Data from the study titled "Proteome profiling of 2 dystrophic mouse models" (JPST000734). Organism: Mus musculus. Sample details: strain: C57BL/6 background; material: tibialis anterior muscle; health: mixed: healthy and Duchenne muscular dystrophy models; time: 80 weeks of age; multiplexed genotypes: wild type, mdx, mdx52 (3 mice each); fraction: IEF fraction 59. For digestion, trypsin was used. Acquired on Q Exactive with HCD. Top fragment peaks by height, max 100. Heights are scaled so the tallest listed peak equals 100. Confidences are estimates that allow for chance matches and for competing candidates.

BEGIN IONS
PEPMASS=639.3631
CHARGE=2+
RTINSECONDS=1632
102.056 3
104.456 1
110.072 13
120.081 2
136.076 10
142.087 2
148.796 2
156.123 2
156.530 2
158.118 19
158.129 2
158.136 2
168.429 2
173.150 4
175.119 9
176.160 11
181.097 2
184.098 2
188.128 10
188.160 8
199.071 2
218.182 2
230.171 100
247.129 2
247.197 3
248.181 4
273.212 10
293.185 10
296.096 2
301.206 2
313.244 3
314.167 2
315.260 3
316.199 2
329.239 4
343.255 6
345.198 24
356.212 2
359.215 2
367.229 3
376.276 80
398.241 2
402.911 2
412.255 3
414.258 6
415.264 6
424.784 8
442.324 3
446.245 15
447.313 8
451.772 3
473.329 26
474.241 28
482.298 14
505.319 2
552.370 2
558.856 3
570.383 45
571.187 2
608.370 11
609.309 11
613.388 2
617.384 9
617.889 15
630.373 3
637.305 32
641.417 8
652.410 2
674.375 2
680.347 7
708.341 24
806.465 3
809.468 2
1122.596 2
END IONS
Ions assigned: {"376.276": "y1 +K(+229.16)", "473.329": "y2 +P", "570.383": "y3 +P", "641.417": "y4 +A", "345.198": "b1 +(+229.16)-D", "474.241": "b2 +E", "637.305": "b3 +Y", "708.341": "b4 +A", "552.370": "y3-18", "446.245": "a2", "609.309": "a3", "680.347": "a4", "102.056": "imm. E", "136.076": "imm. Y", "230.171": "whole tag"}
Proposed sequence: (+229.16)-DEYAPPK(+229.16)
Probability correct: 99%
PTMs: a TMT 6/10/11-plex tag on the N-terminus and a TMT 6/10/11-plex tag on K7
Monoisotopic mass: 1276.7069 Da
Precursor error: +3.7 ppm
Matched intensity: 61%
Cleavages seen: 6 of 6
Source protein: Titin (Ttn, A2ASS6)
Position in protein: 30828-30834
Organism: Mus musculus
Residues whose order the peaks leave open: none